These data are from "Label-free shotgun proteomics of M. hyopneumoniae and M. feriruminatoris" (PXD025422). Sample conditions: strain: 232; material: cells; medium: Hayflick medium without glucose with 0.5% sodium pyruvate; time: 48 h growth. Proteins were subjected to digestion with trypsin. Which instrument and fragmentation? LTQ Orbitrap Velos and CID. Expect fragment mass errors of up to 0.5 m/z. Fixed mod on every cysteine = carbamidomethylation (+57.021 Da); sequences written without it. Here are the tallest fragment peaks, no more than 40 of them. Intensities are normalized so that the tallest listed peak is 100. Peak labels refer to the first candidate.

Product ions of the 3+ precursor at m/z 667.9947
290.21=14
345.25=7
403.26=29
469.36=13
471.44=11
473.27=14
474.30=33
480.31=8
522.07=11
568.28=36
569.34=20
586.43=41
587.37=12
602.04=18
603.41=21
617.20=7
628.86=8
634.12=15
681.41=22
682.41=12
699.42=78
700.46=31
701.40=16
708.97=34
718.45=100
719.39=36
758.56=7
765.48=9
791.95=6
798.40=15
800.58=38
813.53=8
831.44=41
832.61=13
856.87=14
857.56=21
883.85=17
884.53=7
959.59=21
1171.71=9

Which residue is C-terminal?
Arginine (R).

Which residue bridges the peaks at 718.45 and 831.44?
It works out to 112.99, which fits leucine or isoleucine (L/I) (residue mass 113.08).

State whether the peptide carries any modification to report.
Modifications to report: none.

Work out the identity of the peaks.
m/z 290.21: y2 +DR
m/z 403.26: y3 +I
m/z 474.30: y4 +A
m/z 603.41: y5 +E
m/z 718.45: y6 +D
m/z 831.44: y7 +I
m/z 959.59: y8 +Q
m/z 480.31: y8 2+
m/z 602.04: y10 2+ +NE
m/z 708.97: y12 2+ +IT
m/z 758.56: y13 2+ +V
m/z 699.42: b6
m/z 1171.71: b10
m/z 856.87: b15 2+
m/z 471.44: y8-H2O 2+
m/z 469.36: b4-H2O
m/z 568.28: b5-H2O
m/z 681.41: b6-H2O
m/z 634.12: b11-H2O 2+
m/z 586.43: b10 2+ or b5
m/z 800.58: b14 2+ or b7
m/z 813.53: y7-H2O or y14-H2O 2+
m/z 719.39: y6 iso1
m/z 832.61: y7 iso1

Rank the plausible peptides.
EQTQVITNEQIDEAIDR [very strong, 99%]

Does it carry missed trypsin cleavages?
None.

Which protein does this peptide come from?
ATP-dependent zinc metalloprotease FtsH (ftsH, Q601M7, Mesomycoplasma hyopneumoniae), residues 452 to 468.

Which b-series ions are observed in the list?
b6, b10 and b15.

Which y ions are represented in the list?
y2, y3, y4, y5, y6, y7, y8, y10, y12 and y13.